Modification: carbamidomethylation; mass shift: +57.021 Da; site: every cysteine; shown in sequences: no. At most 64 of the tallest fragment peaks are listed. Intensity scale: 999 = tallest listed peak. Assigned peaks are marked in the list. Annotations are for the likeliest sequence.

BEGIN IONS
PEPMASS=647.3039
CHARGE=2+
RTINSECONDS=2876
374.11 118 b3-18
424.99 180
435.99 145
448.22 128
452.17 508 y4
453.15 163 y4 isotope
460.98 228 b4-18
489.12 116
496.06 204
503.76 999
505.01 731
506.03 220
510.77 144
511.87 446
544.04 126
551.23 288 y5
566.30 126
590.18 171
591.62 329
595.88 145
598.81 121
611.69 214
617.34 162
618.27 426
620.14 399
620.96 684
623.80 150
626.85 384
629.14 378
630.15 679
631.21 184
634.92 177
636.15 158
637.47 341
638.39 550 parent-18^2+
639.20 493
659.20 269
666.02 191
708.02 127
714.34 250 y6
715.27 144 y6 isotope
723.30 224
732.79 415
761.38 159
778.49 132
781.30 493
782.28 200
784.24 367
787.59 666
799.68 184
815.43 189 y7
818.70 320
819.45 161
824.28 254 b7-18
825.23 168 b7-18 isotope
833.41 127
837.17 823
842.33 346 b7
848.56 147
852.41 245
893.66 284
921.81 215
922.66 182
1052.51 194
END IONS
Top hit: EFDSTYVGFTK
Certainty: 0.90
PTMs: none | Elemental formula: C60H84N12O20 | Error: +0.6 ppm | Bonds covered: 4 of 10 | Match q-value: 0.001

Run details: Digested with trypsin. Fragmentation = CID. The fragment scans are low resolution (about ±0.5 m/z).